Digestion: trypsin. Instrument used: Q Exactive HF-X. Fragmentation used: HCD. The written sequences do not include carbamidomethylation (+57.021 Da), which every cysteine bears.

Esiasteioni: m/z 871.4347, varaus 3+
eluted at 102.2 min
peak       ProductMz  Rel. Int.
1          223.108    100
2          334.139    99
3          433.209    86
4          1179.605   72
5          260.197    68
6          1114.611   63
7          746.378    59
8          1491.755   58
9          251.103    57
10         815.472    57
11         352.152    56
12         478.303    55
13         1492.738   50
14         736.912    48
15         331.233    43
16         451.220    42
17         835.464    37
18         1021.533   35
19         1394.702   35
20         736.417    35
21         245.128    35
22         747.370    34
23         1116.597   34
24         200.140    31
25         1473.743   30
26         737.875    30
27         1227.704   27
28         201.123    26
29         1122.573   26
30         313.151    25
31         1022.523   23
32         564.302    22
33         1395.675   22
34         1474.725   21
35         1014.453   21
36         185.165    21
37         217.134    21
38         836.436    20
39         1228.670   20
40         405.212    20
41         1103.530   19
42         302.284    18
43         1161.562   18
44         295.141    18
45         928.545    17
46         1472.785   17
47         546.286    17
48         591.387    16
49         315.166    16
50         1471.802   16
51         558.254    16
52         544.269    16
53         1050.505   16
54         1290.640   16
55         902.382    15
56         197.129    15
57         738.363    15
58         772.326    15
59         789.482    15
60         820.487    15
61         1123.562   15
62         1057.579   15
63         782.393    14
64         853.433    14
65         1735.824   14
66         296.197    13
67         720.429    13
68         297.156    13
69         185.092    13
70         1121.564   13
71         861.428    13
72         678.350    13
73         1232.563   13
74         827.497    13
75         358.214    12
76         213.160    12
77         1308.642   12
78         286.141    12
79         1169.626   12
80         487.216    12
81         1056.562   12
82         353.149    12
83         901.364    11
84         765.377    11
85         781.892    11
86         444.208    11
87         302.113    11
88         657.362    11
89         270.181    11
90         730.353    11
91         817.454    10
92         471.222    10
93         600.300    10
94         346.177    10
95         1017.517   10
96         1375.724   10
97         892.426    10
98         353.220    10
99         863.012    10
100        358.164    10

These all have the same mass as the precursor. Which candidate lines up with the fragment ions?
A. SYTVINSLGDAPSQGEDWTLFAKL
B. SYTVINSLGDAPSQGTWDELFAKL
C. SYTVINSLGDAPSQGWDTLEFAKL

Option B. Counting the matched b and y ions gives 19 for A, 22 for B and 18 for C.

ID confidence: 99%
Fragment ions: int(PS) (185.092), int(VI-CO) (185.165), int(AK) (200.140), int(TV) (201.123), int(VI) (213.160), a2 (223.108), b2 (251.103), y2 (260.197), int(LGD) (286.141), int(PSQ-H2O) (295.141), y5²⁺ (296.197), int(INS-H2O) (297.156), int(WD) (302.113), int(PSQ) (313.151), int(INS) (315.166), y3 (331.233), b3-H2O (334.139), b3 (352.152), b4-H2O (433.209), b4 (451.220), int(PSQGT) (471.222), y4 (478.303), b5-H2O (546.286), b5 (564.302), y5 (591.387), b6 (678.350), y6 (720.429), y13-NH3²⁺ (737.875), y13²⁺ (746.378), b7-H2O (747.370), b7 (765.377), y14²⁺ (781.892), y14²⁺ iso1 (782.393), y7-H2O (817.454), y7 (835.464), b8-NH3 (861.428), y8 (1021.533), b10 (1050.505), b11-H2O (1103.530), b11 (1121.564), y9 (1122.573), y10 (1179.605), y11-NH3 (1290.640), y12 (1394.702), y13-H2O (1473.743), y13-NH3 (1474.725), y13 (1491.755)